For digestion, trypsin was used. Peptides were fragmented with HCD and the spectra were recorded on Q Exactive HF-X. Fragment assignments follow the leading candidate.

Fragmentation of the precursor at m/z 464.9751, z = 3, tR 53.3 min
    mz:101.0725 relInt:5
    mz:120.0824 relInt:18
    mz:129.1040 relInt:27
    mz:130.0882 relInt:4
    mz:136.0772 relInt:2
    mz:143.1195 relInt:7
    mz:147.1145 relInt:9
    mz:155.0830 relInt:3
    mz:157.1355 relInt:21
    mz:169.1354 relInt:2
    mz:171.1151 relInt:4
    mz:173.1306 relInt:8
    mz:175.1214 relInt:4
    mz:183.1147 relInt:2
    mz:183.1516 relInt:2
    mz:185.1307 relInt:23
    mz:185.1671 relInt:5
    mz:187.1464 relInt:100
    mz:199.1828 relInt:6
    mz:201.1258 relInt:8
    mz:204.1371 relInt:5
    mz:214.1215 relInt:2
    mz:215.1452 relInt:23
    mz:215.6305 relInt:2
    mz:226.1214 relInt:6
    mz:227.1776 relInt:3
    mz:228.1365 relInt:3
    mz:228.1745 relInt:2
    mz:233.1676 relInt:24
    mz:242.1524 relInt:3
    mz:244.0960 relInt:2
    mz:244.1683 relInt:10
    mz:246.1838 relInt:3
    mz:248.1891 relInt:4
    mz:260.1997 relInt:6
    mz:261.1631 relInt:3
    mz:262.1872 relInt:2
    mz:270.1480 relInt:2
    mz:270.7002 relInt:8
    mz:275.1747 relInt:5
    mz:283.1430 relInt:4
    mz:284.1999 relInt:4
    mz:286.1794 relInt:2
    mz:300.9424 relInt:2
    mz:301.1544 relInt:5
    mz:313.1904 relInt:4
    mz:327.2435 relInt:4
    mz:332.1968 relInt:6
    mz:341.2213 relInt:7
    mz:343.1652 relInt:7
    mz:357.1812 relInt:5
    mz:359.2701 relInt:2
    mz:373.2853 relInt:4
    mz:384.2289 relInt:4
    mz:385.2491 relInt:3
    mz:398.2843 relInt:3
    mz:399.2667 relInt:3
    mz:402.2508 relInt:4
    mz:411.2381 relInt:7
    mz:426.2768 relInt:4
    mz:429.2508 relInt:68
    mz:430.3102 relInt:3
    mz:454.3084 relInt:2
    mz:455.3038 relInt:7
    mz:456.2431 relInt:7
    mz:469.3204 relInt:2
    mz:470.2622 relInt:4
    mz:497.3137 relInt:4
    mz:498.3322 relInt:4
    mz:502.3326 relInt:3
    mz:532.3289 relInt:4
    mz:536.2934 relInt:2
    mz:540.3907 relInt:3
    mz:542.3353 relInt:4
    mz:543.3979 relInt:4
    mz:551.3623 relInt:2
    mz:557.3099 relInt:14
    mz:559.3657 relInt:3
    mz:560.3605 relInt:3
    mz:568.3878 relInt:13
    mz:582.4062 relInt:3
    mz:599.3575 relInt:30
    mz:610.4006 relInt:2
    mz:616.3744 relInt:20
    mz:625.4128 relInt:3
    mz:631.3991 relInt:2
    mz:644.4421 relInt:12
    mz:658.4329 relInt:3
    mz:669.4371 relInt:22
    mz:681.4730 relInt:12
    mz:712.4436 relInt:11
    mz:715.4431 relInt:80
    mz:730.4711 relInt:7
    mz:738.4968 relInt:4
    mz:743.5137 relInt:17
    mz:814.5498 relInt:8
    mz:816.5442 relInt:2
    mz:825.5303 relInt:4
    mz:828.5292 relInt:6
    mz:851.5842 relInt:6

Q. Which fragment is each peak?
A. {"147.1145": "y1 +K", "204.1371": "y2 +G", "275.1747": "y3 +A", "332.1968": "y4 +G", "429.2508": "y5 +P", "542.3353": "y6 +L", "599.3575": "y7 +G", "712.4436": "y8 +L", "825.5303": "y9 +L", "228.1745": "b2 +VK", "455.3038": "b4 +NL", "568.3878": "b5 +I", "681.4730": "b6 +L", "851.5842": "b8 +LG", "129.1040": "y1-H2O", "130.0882": "y1-NH3", "551.3623": "b5-NH3", "540.3907": "a5", "226.1214": "int PGA", "283.1430": "int PGAG", "341.2213": "int NLI", "454.3084": "int NLIL", "469.3204": "int KNLI"}

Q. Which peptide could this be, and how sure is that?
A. VKNLILLGLPGAGK, 0.99
Probable co-eluting peptide: LAVTLALVK (2+), giving b2 185.1307, y2 246.1838, b3 284.1999, y3 359.2701, b4 385.2491, y4 430.3102, b5 498.3322, y6 644.4421, y7 743.5137, y8 814.5498